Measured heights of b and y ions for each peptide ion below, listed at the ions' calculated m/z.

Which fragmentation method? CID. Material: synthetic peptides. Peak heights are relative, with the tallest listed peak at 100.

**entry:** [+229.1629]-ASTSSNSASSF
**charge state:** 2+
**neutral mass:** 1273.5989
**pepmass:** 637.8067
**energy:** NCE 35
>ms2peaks
(253.118 33) y2,
(301.207 4) b1,
(340.150 31) y3,
(388.239 4) b2,
(411.187 8) y4,
(489.287 14) b3,
(498.219 14) y5,
(576.319 16) b4,
(612.262 14) y6,
(663.351 8) b5,
(699.294 6) y7,
(777.394 16) b6,
(786.326 6) y8,
(864.426 22) b7,
(887.374 4) y9,
(935.463 100) b8,
(974.406 2) y10,
(1022.495 67) b9,
(1109.527 4) b10

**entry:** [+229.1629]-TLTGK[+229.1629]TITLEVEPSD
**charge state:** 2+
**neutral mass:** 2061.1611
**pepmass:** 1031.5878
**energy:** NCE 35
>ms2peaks
(318.130 2) y3,
(587.384 4) b7^2,
(637.908 7) b8^2,
(694.450 6) b9^2,
(759.417 42) y12^2,
(808.505 20) b11^2,
(873.027 100) b12^2,
(921.553 5) b13^2,
(959.629 1) b5,
(965.069 5) b14^2,
(1060.677 1) b6,
(1173.761 4) b7,
(1274.808 2) b8,
(1387.892 3) b9,
(1516.935 3) b10,
(1517.826 2) y12,
(1616.004 3) b11,
(1745.046 5) b12

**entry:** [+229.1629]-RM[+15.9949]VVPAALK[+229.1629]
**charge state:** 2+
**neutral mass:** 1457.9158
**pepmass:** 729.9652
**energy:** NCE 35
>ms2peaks
(376.276 100) y1,
(386.271 46) b1,
(485.789 5) b7^2,
(489.360 46) y2,
(533.307 5) b2,
(542.331 16) b8^2,
(560.397 38) y3,
(631.434 11) y4,
(632.375 16) b3,
(728.487 3) y5,
(731.444 16) b4,
(827.555 27) y6,
(828.496 8) b5,
(899.533 8) b6,
(926.624 27) y7,
(970.571 16) b7,
(1073.659 30) y8,
(1083.655 43) b8

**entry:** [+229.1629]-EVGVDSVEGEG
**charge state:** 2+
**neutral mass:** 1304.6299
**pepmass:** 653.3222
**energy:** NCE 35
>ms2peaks
(205.082 2) y2,
(262.103 7) y3,
(359.213 7) b1,
(391.146 18) y4,
(458.281 31) b2,
(490.214 7) y5,
(515.303 22) b3,
(577.246 7) y6,
(614.371 38) b4,
(692.273 11) y7,
(729.398 11) b5,
(791.342 5) y8,
(816.430 15) b6,
(848.363 4) y9,
(915.498 100) b7,
(947.432 5) y10,
(1044.541 47) b8,
(1101.562 13) b9

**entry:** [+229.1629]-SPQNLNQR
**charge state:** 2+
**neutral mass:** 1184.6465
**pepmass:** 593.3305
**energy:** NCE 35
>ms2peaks
(175.119 5) y1,
(303.178 4) y2,
(317.202 43) b1,
(417.220 5) y3,
(435.233 8) y7^2,
(530.305 5) y4,
(542.314 14) b3,
(644.347 6) y5,
(656.357 19) b4,
(769.441 21) b5,
(772.406 2) y6,
(869.459 100) y7,
(883.484 18) b6,
(1011.542 17) b7

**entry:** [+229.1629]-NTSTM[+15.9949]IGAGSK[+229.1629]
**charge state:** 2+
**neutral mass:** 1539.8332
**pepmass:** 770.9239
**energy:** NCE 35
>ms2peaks
(344.213 23) b1,
(376.276 39) y1,
(445.261 26) b2,
(463.308 15) y2,
(505.281 6) y8^2,
(520.329 61) y3,
(532.293 26) b3,
(548.797 6) y9^2,
(591.366 24) y4,
(599.321 3) y10^2,
(633.341 29) b4,
(648.388 100) y5,
(761.472 74) y6,
(780.376 18) b5,
(893.460 37) b6,
(908.507 11) y7,
(950.481 15) b7,
(1009.555 15) y8,
(1021.519 18) b8,
(1078.540 13) b9,
(1096.587 15) y9,
(1165.572 15) b10,
(1197.635 18) y10

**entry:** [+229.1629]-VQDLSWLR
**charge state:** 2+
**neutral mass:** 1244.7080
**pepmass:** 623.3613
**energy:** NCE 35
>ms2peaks
(329.239 7) b1,
(457.297 8) b2,
(474.282 3) y3,
(561.314 3) y4,
(572.324 92) b3,
(674.398 100) y5,
(685.408 9) b4,
(772.440 18) b5,
(789.425 6) y6,
(917.484 17) y7,
(958.520 14) b6,
(1071.604 13) b7

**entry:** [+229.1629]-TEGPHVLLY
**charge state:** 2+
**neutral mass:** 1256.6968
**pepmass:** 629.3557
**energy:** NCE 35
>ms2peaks
(295.165 1) y2,
(376.200 30) b5^2,
(425.735 58) b6^2,
(460.260 2) b2,
(482.277 100) b7^2,
(517.282 2) b3,
(538.819 77) b8^2,
(614.335 1) b4,
(751.394 5) b5,
(850.462 7) b6,
(963.546 2) b7